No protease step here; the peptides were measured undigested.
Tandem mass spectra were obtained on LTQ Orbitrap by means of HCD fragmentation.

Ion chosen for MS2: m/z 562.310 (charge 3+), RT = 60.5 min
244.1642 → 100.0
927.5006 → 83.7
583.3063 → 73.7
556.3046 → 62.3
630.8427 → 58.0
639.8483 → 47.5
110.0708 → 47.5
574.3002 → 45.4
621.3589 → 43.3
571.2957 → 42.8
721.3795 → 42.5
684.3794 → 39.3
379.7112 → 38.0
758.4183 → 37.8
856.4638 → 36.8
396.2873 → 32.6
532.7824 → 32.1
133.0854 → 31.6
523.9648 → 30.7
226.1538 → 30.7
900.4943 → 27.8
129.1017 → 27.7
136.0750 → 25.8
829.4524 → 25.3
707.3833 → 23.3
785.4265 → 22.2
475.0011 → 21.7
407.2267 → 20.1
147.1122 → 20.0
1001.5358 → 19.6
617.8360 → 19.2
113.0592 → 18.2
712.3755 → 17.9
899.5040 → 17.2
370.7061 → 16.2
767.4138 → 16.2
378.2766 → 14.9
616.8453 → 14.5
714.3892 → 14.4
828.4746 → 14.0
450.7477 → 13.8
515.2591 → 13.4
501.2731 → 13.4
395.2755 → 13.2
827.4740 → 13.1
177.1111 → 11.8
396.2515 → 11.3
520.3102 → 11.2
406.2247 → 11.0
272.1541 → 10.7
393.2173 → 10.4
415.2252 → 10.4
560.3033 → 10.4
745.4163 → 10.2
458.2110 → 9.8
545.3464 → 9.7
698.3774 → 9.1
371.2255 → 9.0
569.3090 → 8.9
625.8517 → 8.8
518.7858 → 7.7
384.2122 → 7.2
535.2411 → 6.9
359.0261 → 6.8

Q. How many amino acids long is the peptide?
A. 14 residues long.

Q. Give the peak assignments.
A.
y1 +K: 147.11
y2 +P: 244.16
y3 +Y: 407.23
y4 +L: 520.31
y5 +T: 621.36
y6 +H: 758.42
y6++: 379.71
y7 +A: 829.45
y7++: 415.23
y8 +A: 900.49
y8++: 450.75
y9 +T: 1001.54
y9++: 501.27
y13+++: 523.96
b3 +DRW: 458.21
b4 +I: 571.30
b5 +L: 684.38
b6 +T: 785.43
b6++: 393.22
b7 +A: 856.46
b8 +A: 927.50
b9++ +H: 532.78
b10++ +T: 583.31
b11++ +L: 639.85
b12++ +Y: 721.38
y1-H2O: 129.10
y2-H2O: 226.15
y6-H2O++: 370.71
y7-H2O++: 406.22
b6-H2O: 767.41
b6-H2O++: 384.21
b10-H2O++: 574.30
b11-H2O++: 630.84
b12-H2O++: 712.38
a7: 828.47
a8: 899.50
p-H2O+++: 556.30
internal-HTLY: 515.26
immonium H: 110.07
immonium Y: 136.08

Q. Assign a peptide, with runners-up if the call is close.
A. DRWILTAAHTLYPK - 85%; DRWILTAAHTIYPK - 15%